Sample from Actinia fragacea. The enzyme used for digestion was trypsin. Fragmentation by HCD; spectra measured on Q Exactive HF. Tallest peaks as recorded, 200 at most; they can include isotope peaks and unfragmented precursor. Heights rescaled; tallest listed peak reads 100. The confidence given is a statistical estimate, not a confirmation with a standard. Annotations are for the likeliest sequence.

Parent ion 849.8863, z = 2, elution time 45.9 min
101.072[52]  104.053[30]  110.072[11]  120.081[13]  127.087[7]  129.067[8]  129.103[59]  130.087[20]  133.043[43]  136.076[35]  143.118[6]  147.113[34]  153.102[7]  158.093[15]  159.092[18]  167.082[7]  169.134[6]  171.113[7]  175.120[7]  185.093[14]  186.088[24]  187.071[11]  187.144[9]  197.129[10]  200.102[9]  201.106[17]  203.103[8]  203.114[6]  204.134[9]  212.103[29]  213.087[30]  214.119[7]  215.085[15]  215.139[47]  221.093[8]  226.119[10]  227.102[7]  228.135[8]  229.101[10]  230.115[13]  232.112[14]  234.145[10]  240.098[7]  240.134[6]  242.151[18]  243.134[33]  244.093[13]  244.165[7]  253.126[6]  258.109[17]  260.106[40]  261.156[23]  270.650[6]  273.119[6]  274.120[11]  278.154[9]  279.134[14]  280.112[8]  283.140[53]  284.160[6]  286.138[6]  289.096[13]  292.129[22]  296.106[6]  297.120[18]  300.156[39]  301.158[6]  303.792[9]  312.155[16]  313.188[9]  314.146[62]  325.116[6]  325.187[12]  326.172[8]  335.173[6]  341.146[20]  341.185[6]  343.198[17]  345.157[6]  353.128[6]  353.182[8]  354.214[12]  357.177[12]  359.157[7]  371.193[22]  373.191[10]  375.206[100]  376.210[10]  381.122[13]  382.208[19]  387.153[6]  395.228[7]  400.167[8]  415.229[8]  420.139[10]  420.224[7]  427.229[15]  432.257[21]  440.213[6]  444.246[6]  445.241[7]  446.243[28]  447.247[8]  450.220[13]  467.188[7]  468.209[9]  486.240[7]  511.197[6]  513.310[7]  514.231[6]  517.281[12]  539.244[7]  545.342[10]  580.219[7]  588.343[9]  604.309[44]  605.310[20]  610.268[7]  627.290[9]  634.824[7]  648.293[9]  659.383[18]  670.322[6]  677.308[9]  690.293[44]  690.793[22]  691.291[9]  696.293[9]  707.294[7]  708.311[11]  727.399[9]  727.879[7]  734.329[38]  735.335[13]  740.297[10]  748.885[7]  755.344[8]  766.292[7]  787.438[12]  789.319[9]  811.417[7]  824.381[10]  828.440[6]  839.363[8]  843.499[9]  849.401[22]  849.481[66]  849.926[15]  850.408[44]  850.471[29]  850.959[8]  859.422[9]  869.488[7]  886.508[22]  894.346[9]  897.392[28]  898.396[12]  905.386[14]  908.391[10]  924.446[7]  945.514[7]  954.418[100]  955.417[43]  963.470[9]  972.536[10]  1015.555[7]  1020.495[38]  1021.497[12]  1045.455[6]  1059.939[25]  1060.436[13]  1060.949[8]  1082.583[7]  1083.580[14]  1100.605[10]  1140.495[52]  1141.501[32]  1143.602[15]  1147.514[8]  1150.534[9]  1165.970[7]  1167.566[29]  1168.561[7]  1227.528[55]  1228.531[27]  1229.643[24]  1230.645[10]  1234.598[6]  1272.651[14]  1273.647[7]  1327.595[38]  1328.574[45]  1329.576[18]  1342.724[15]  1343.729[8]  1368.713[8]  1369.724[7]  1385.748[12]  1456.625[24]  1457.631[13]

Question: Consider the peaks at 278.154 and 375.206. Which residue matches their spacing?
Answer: The peaks are 97.052 apart, matching proline (P) with residue mass 97.053.

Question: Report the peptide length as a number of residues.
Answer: 16 residues long.

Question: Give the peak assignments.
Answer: immonium M (104.05), y1-H2O (129.10), y1-NH3 (130.09), immonium C(cam) (133.04), immonium Y (136.08), y1 (147.11), immonium W (159.09), GAT-H2O internal (212.10), a2 (215.14), GAT internal (230.12), EGA-H2O internal (240.10), AAP internal (240.13), b2 (243.13), EGA internal (258.11), y2 (278.15), GC(+57.02)A internal (289.10), b3 (300.16), b3 isotope (301.16), a4 (343.20), b4-H2O (353.18), EGAT internal (359.16), b4 (371.19), y3 (375.21), y3 isotope (376.21), YGC(+57.02) internal (381.12), C(+57.02)AAP internal (400.17), y4 (446.24), y4 isotope (447.25), y5 (517.28), y6 (677.31), y7 (734.33), y7 isotope (735.34), y8 (897.39), y8 isotope (898.40), y9 (954.42), y9 isotope (955.42), y10 (1140.50), y10 isotope (1141.50), y11 (1227.53), y11 isotope (1228.53), y12 (1328.57), y12 isotope (1329.58), y14 (1456.63), y14 isotope (1457.63)

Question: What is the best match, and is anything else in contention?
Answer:
1) LEGATSWGYGC(+57.02)AAPMK (very high, 99%)

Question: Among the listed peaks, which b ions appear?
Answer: b2, b3 and b4.

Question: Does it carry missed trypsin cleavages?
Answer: Zero missed sites.

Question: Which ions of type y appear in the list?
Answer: y1, y2, y3, y4, y5, y6, y7, y8, y9, y10, y11, y12 and y14.

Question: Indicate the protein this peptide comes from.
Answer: LOW QUALITY PROTEIN: MAM and LDL-receptor class A domain-containing protein 2-like (LOC116291549, A0A6P8HPJ0, Actinia tenebrosa), residues 621 to 636.